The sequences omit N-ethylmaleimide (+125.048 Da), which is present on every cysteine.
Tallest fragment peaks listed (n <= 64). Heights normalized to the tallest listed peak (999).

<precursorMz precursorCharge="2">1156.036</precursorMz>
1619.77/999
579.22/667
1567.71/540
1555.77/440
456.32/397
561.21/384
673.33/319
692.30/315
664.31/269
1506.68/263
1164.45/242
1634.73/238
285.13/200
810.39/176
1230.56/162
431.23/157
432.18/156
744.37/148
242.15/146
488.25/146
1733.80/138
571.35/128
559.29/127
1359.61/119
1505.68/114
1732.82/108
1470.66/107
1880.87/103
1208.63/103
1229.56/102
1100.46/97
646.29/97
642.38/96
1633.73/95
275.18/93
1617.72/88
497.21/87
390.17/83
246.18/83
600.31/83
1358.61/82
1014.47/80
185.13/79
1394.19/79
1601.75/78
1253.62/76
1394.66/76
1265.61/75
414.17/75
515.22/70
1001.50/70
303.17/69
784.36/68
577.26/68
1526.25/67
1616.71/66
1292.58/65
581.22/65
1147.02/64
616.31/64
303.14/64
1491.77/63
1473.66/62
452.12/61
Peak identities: 1470.66 -> y_14+, 1567.71 -> y_15+ +P, 784.36 -> y_15++, 303.17 -> b_2+ +[Delta:H(2)C(2)]-LY, 431.23 -> b_3+ +Q, 488.25 -> b_4+ +G, 559.29 -> b_5+ +A, 616.31 -> b_6+ +G, 673.33 -> b_7+ +G, 744.37 -> b_8+ +A, 275.18 -> a_2+
Sequence: [Delta:H(2)C(2)]-LYQGAGGAPPPEGGDDADLKDEL
Est. probability: 40%
Neutral mass: 2310.057 Da

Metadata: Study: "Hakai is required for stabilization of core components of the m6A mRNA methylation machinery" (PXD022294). The biological source of the sample is Drosophila melanogaster. Digestion protease: trypsin. Instrument used: Q Exactive Plus. Fragmentation used: HCD.